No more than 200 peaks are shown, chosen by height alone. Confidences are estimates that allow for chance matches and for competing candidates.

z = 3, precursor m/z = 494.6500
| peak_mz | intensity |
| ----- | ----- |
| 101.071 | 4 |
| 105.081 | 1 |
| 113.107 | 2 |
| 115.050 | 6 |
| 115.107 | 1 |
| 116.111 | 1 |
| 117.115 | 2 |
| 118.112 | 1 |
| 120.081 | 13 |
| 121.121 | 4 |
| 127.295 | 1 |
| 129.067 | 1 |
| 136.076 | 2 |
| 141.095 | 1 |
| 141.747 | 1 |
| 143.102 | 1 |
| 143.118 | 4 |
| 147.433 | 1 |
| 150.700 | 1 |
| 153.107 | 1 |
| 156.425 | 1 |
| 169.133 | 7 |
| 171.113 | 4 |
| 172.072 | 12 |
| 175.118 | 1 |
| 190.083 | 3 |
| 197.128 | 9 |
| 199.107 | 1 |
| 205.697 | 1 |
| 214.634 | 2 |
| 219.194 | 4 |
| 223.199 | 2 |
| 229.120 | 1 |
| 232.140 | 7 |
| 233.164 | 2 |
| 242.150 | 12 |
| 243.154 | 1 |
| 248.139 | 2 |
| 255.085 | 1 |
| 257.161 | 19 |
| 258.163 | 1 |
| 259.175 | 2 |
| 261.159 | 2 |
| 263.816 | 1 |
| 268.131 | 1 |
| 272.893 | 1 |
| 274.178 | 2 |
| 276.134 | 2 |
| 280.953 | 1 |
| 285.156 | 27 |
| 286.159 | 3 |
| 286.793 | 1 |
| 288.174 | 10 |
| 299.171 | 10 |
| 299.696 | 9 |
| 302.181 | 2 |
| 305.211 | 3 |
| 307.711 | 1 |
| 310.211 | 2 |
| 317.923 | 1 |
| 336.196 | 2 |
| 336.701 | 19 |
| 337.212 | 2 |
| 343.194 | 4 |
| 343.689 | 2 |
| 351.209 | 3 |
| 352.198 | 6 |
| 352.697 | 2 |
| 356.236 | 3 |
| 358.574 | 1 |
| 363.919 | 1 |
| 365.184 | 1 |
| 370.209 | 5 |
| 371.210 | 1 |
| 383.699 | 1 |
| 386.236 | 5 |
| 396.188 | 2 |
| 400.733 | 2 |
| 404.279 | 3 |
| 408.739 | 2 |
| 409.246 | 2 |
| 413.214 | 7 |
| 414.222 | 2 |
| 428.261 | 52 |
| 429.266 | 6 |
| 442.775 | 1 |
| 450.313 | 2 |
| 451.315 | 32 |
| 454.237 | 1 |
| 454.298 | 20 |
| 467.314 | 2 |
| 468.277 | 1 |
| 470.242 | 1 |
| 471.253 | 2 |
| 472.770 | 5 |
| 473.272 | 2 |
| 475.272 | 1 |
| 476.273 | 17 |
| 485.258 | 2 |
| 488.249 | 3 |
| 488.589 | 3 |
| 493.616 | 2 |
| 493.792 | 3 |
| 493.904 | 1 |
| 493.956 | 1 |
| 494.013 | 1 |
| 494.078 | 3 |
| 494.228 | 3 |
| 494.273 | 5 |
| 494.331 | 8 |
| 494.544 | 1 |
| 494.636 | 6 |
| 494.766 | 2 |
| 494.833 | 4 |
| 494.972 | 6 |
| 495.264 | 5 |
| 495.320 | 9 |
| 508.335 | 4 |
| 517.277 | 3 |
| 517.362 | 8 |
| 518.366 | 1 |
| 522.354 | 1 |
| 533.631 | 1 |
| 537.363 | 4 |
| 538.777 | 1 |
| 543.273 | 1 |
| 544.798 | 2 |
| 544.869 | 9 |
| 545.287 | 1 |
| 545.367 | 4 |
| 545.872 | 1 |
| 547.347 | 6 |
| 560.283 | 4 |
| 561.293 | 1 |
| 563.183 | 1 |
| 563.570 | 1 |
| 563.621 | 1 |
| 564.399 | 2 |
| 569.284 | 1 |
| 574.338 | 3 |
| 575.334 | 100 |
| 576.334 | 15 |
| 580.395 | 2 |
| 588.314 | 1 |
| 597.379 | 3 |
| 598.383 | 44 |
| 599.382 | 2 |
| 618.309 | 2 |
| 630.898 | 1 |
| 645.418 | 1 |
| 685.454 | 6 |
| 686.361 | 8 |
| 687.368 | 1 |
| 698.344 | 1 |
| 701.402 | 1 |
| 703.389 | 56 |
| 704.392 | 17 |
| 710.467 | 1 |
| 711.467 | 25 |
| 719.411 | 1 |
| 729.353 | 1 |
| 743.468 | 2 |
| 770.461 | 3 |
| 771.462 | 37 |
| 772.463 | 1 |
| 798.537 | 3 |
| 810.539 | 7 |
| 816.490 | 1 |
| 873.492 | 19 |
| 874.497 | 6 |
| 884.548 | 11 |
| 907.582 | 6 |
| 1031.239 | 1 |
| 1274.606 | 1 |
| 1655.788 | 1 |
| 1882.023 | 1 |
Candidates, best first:
1. [+304.2054]-GNVPVIFK[+304.2054] - very strong
Mods: an iTRAQ 8-plex tag on the N-terminus and an iTRAQ 8-plex tag on K8 | Elemental formula: C56[13C]14H116N16[15N]2O16 | Matched intensity: 39% | Bond coverage: 6 of 7 | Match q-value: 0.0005 | Taxon: Phaeodactylum tricornutum | Precursor neutral mass: 1480.928 Da
Matched peaks: 113.107 reporter ion; 115.107 reporter ion; 116.111 reporter ion; 117.115 reporter ion; 118.112 reporter ion; 121.121 reporter ion; 169.133 int. VP-CO; 197.128 int. VP; 233.164 int. IF-CO; 261.159 int. IF; 299.696 y2^2; 305.211 cleaved tag; 310.211 int. PVI; 356.236 y3^2; 451.315 y1; 454.298 y5^2; 476.273 b2; 547.347 a3; 575.334 b3; 576.334 b3 isotope; 598.383 y2; 599.382 y2 isotope; 711.467 y3; 743.468 a5; 771.462 b5; 772.463 b5 isotope; 810.539 y4; 884.548 b6; 907.582 y5

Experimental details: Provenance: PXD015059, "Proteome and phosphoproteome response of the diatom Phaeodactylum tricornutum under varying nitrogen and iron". Sampled organism(s): Phaeodactylum tricornutum. Proteins were subjected to digestion with trypsin. Analysis was carried out on LTQ Orbitrap Velos.